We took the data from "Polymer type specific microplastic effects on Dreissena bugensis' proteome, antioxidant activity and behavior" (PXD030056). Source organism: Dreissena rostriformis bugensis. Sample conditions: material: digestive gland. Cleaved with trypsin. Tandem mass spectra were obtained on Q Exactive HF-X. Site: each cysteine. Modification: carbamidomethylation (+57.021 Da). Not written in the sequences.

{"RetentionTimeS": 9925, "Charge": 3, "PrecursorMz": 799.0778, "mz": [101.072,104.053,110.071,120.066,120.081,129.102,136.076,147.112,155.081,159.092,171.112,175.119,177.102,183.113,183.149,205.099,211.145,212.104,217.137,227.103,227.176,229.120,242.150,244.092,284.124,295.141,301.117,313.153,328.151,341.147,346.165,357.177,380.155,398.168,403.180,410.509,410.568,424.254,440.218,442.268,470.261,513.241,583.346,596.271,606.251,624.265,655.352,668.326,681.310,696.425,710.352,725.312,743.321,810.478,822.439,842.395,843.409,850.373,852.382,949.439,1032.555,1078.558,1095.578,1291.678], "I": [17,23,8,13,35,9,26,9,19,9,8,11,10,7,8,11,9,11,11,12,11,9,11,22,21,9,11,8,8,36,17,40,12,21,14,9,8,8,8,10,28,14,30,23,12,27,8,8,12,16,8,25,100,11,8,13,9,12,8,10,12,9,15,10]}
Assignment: LDQILLNGNNITMLVPGGEGPET (confident)
Calculated mass: 2394.2101 Da | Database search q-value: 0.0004 | Protein match: U6 snRNA-associated Sm-like protein LSm5 (LSM5, A0A9D4G021) | Location: 67-89 | Measured neutral mass: 2394.212 Da
Peak identities: immonium Q (101.072), immonium M (104.053), y1+ (120.066), internal PGG (212.104), b2+ (229.120), internal GGE (244.092), internal EGP (284.124), internal GGEG (301.117), y3-H2O+ (328.151), internal PGGE (341.147), y3+ (346.165), b3+ (357.177), internal PGGEG (398.168), y4+ (403.180), a4+ (442.268), b4+ (470.261), b5+ (583.346), b6+ (696.425), y8-H2O+ (725.312), y8+ (743.321), b7+ (810.478), y9+ (842.395), b10-NH3+ (1078.558), b10+ (1095.578), b12-H2O+ (1291.678)